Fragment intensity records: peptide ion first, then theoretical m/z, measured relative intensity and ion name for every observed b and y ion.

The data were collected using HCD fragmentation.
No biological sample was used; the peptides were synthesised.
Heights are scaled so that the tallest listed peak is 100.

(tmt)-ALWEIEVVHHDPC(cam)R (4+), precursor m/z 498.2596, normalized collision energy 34
- 175.119 : 10 <y1>
- 301.207 : 28 <b1>
- 342.648 : 14 <y5^2>
- 411.177 : 41 <y6^2>
- 414.291 : 85 <b2>
- 421.208 : 3 <y10^3>
- 432.202 : 100 <y3>
- 460.711 : 16 <y7^2>
- 510.246 : 23 <y8^2>
- 547.229 : 17 <y4>
- 574.767 : 44 <y9^2>
- 600.371 : 55 <b3>
- 631.309 : 33 <y10^2>
- 684.288 : 34 <y5>
- 695.830 : 9 <y11^2>
- 729.413 : 62 <b4>
- 821.347 : 15 <y6>
- 842.497 : 3 <b5>
- 920.416 : 4 <y7>
- 971.540 : 1 <b6>
- 1019.484 : 1 <y8>

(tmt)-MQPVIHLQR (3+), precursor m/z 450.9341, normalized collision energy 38
- 175.119 : 22 <y1>
- 277.164 : 29 <y4^2>
- 303.178 : 12 <y2>
- 333.706 : 2 <y5^2>
- 361.211 : 40 <b1>
- 416.262 : 30 <y3>
- 489.269 : 100 <b2>
- 553.320 : 32 <y4>
- 586.322 : 4 <b3>
- 666.405 : 19 <y5>
- 685.390 : 13 <b4>
- 765.473 : 2 <y6>
- 798.474 : 3 <b5>
- 862.526 : 2 <y7>

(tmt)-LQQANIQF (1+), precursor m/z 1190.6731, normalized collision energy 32
- 294.145 : 3 <y2>
- 343.254 : 24 <b1>
- 471.313 : 35 <b2>
- 599.371 : 38 <b3>
- 670.409 : 38 <b4>
- 784.451 : 100 <b5>
- 897.536 : 44 <b6>
- 1025.594 : 34 <b7>

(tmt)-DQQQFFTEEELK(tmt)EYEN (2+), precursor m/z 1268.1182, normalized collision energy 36
- 345.197 : 100 <b1>
- 473.256 : 66 <b2>
- 601.314 : 75 <b3>
- 729.373 : 90 <b4>
- 876.441 : 63 <b5>
- 911.467 : 25 <y5>
- 991.517 : 37 <b12^2>
- 1023.510 : 31 <b6>
- 1024.551 : 25 <y6>
- 1056.038 : 47 <b13^2>
- 1124.557 : 16 <b7>
- 1137.570 : 14 <b14^2>
- 1153.594 : 9 <y7>
- 1202.091 : 23 <b15^2>
- 1253.600 : 14 <b8>
- 1282.636 : 8 <y8>
- 1382.643 : 12 <b9>
- 1411.679 : 5 <y9>
- 1511.685 : 8 <b10>
- 1512.727 : 9 <y10>
- 1624.769 : 3 <b11>
- 1659.795 : 3 <y11>

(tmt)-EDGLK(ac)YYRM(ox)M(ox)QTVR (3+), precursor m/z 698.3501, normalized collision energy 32
- 175.119 : 100 <y1>
- 274.187 : 16 <y2>
- 359.213 : 22 <b1>
- 375.235 : 8 <y3>
- 407.729 : 17 <b5^2>
- 474.240 : 62 <b2>
- 503.294 : 12 <y4>
- 531.261 : 15 <b3>
- 644.345 : 34 <b4>
- 648.843 : 20 <b8^2>
- 781.895 : 3 <y11^2>
- 810.405 : 3 <y12^2>
- 814.451 : 36 <b5>
- 977.514 : 14 <b6>
- 1140.578 : 3 <b7>